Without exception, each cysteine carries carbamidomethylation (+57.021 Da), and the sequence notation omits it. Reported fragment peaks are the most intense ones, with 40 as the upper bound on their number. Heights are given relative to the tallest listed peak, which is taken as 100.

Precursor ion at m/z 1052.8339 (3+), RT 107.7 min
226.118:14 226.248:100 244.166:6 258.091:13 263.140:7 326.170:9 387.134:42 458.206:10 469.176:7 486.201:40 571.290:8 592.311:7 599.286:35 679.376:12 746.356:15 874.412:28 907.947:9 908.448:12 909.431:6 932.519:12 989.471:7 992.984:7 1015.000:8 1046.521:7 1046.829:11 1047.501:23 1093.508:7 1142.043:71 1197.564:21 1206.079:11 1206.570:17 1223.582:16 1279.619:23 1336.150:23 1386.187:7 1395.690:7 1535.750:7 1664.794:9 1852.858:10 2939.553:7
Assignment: CPEVLFQPSFVGMEAAGIHETTYNSIMK
P(correct): 0.90
PTMs: only the fixed ones | Mass error: +1.0 ppm | Matched intensity: 61% | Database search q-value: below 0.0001 | Order not fixed by the main ion series: C1-P2, S9-V11, G12-M13, A15-I18, H19-Y23, N24-K28
Ion assignments:
226.118 14 int QP
226.248 100 ?
244.166 6 ?
258.091 13 b2
263.140 7 ?
326.170 9 int PEV
387.134 42 b3
458.206 10 a4
469.176 7 ?
486.201 40 b4
571.290 8 a5
592.311 7 y5
599.286 35 b5
679.376 12 ?
746.356 15 b6
874.412 28 b7
907.947 9 ?
908.448 12 ?
909.431 6 ?
932.519 12 ?
989.471 7 ?
992.984 7 ?
1015.000 8 ?
1046.521 7 ?
1046.829 11 precursor-H2O+++
1047.501 23 ?
1093.508 7 y20++
1142.043 71 y21++
1197.564 21 y22-NH3++
1206.079 11 y22++
1206.570 17 y22++ 13C
1223.582 16 y10
1279.619 23 ?
1336.150 23 y24++
1386.187 7 ?
1395.690 7 ?
1535.750 7 y14
1664.794 9 y15
1852.858 10 y17
2939.553 7 ?

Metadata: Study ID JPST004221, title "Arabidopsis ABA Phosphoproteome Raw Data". Sample from Arabidopsis thaliana. Conditions of this sample: strain: Col-0; genotype: wild type; material: shoot; treatment: abscisic acid (ABA); dose: 50 µM; time: 90 min; extract: phosphopeptide enrichment (HAMMOC). The proteins were cleaved with trypsin. Instrument: Q Exactive (fragmentation by HCD).